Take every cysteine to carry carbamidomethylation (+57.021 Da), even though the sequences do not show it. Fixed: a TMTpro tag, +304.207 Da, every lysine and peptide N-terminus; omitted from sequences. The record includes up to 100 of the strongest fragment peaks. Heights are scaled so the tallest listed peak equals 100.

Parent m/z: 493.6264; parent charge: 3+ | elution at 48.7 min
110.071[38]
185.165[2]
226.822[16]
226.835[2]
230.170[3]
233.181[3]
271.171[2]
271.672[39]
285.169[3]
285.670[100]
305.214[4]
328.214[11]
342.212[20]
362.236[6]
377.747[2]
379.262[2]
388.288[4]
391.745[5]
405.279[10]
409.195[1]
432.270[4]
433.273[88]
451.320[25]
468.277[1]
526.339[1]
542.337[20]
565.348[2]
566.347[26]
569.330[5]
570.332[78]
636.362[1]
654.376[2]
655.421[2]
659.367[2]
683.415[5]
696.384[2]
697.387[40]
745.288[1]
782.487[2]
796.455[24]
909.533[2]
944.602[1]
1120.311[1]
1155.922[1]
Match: GAHIVMDK (99%)
Formula: C53[13C]14H113N13[15N]4O17S | Monoisotopic mass: 1477.8572 Da | Share of listed intensity explained: 81% | Backbone bonds with an ion: 7 of 7 | Measured neutral mass: 1477.857 Da | Order taken from the database: none
Annotated peaks: 285.670 b3^2, 433.273 b2, 570.332 b3, 697.387 y3, 110.071 imm H, 566.347 y2, 451.320 y1, 796.455 y4, 342.212 b4^2, 542.337 a3, 405.279 a2, 362.236 b1, 391.745 b5^2, 683.415 b4, 305.214 whole tag, 655.421 a4, 782.487 b5, 909.533 y5

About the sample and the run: The sample was digested using trypsin. MS/MS acquired on Orbitrap Fusion Lumos.